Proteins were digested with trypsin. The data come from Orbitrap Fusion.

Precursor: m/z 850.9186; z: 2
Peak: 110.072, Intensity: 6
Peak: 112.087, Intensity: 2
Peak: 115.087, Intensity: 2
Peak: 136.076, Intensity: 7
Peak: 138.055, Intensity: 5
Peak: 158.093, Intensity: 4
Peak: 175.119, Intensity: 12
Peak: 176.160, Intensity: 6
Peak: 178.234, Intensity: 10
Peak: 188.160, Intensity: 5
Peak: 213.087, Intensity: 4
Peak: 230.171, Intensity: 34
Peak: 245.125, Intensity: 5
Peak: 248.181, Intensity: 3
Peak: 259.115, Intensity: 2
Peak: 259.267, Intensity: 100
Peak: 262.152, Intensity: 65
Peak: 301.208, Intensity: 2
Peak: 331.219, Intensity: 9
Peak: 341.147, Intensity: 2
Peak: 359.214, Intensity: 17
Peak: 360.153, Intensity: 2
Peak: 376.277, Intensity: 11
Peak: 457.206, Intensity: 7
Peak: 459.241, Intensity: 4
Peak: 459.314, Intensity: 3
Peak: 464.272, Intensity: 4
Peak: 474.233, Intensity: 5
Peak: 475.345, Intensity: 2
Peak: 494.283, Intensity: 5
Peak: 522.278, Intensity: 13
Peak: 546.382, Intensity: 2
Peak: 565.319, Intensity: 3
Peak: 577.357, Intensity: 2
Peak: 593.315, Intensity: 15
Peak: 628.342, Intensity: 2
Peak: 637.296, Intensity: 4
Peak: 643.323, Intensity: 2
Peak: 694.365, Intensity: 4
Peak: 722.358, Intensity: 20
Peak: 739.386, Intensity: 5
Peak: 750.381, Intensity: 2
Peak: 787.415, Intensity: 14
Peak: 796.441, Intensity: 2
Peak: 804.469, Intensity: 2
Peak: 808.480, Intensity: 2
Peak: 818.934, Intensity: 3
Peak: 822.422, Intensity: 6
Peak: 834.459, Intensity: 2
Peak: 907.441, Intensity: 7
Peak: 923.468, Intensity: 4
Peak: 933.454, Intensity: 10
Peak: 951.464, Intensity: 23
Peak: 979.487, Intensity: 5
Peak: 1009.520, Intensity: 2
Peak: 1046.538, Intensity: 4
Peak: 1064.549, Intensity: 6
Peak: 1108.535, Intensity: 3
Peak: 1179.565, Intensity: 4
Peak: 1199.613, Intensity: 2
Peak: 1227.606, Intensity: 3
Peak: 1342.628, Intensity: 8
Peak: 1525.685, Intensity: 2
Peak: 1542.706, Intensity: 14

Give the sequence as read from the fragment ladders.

The precursor sits at m/z 850.9186 with charge 2+, so the neutral mass is 1699.823 Da.

y series from the C-terminal end, starting value H2O + H+ (19.018):
y1 175.119: +156.101 = R
y2 262.152: +87.033 = S
y4 474.233: +212.081 = maybe D + P; order not shown
y5 637.296: +163.063 = Y
y6 750.381: +113.085 = L/I
y8 979.487: +229.106 = maybe Q + T; order not shown
y9 1108.535: +129.048 = E
y10 1179.565: +71.030 = A
y11 1342.628: +163.063 = Y
Last y ion to whole peptide (MH+): 358.20 = E with the terminal +229.16

The b ions, taken from the N-terminus, build up from a proton (1.007):
b1 359.214: +358.207 = E with the terminal +229.16
b2 522.278: +163.064 = Y
b3 593.315: +71.037 = A
b4 722.358: +129.043 = E
b6 951.464: +229.106 = maybe Q + T; order not shown
b7 1064.549: +113.085 = L/I
b8 1227.606: +163.057 = Y

That gives (+229.16)-EYAE{229.106}LY{212.081}SR; these steps do not settle the rest. Leu and Ile weigh the same, so both are written L.

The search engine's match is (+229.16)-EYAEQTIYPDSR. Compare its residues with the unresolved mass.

229.106: QT, 229.106 by calculation
212.081: PD, 212.080 by calculation
Calculated mass 1699.826 Da; observed 1699.823 Da.

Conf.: 0.99
Fragment ions:
y_1: 175.119
y_2: 262.152
y_4: 474.233
y_5: 637.296
y_6: 750.381
y_8: 979.487
y_9: 1108.535
y_10: 1179.565
y_11: 1342.628
b_1: 359.214
b_2: 522.278
b_3: 593.315
b_4: 722.358
b_6: 951.464
b_7: 1064.549
b_8: 1227.606
y_1-NH3: 158.093
y_2-NH3: 245.125
y_3-NH3: 360.153
y_4-NH3: 457.206
b_6-H2O: 933.454
b_7-H2O: 1046.538
a_1: 331.219
a_2: 494.283
a_3: 565.319
a_4: 694.365
a_6: 923.468
a_8: 1199.613
int(PD): 213.087
immonium R-NH3: 112.087
immonium Y: 136.076
whole tag: 230.171